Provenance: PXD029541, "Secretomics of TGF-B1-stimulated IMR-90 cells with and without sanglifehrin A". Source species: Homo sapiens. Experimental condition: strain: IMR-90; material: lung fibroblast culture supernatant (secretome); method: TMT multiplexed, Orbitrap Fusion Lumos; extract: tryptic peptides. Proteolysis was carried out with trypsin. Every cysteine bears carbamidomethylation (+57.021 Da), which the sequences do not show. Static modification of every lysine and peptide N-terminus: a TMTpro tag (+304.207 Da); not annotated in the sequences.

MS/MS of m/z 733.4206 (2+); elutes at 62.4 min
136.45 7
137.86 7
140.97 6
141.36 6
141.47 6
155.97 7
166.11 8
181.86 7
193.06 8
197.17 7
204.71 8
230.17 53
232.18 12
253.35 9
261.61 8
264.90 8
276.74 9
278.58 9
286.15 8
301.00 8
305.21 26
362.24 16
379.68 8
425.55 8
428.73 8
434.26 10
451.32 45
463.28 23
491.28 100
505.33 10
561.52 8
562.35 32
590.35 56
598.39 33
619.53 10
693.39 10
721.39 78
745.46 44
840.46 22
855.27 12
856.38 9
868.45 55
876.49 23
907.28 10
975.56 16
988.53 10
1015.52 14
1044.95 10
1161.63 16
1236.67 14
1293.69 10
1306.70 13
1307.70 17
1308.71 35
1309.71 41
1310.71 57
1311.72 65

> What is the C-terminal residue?
K, lysine.

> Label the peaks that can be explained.
305.21 is intact tag; 362.24 is b1; 451.32 is y1; 463.28 is a2; 491.28 is b2; 562.35 is a3; 590.35 is b3; 598.39 is y2; 693.39 is a4; 721.39 is b4; 745.46 is y3; 840.46 is a5; 868.45 is b5; 876.49 is y4; 975.56 is y5; 1015.52 is b6

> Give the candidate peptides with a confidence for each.
GEVMFFK [99%]